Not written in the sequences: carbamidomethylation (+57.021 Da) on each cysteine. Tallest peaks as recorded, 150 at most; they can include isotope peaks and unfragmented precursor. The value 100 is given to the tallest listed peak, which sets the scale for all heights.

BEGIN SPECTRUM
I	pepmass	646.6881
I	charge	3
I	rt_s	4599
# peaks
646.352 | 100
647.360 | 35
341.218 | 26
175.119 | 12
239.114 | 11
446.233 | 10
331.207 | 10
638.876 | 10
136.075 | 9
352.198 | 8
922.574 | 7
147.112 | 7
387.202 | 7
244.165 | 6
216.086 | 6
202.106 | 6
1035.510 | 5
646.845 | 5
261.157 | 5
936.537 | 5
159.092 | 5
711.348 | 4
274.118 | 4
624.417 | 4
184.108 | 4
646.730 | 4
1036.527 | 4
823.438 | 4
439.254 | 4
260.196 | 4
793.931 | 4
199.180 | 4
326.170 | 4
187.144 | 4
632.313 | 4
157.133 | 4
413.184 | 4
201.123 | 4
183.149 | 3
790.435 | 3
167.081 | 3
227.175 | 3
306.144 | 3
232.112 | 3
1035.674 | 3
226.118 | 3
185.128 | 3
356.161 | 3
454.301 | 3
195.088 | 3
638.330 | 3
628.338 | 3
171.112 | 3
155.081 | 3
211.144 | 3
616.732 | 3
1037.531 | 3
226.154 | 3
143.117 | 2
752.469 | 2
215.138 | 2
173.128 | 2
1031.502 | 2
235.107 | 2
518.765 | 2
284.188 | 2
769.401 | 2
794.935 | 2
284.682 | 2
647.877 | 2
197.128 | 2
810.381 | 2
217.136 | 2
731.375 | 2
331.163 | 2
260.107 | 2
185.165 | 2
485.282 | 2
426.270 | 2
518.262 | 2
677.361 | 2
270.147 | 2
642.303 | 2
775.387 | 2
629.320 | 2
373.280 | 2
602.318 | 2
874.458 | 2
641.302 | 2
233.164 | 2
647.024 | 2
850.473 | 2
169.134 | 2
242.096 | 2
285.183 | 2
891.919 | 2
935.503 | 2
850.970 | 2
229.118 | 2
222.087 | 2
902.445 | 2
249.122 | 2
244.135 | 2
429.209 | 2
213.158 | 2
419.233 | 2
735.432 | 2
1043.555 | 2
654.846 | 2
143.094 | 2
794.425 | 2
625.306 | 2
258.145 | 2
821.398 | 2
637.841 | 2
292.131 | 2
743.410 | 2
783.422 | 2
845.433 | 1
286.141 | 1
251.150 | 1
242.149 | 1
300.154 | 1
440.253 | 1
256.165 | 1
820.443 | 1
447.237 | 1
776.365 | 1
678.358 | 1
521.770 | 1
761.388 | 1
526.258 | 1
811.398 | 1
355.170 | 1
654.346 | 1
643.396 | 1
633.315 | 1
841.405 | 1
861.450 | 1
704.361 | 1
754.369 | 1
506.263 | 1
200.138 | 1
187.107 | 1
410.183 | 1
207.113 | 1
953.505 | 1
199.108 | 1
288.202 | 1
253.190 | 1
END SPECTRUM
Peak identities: b2 (239.114) | b3 (352.198) | y1 (147.112) | y2 (261.157) | imm. W (159.092) | y13++ (793.931) | y8++ 13C (518.765) | y6 (810.381) | y8++ (518.262) | b6 (677.361) | y14++ (850.473) | y14++ 13C (850.970) | y13++ 13C (794.425)
Candidate: THLPIDLLPKSFWENK
Chance of being right: 99%
Alternatives: -
Mods: none; Monoisotopic mass: 1937.0411 Da; Intensity explained: 9%; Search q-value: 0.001; Taxon: Mus musculus

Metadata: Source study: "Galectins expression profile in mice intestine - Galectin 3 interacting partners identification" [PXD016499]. Sample from Mus musculus. Conditions of this sample: strain: C57BL/6; material: jejunum enterocytes. Proteolytic enzyme: trypsin. Fragmentation mode: HCD.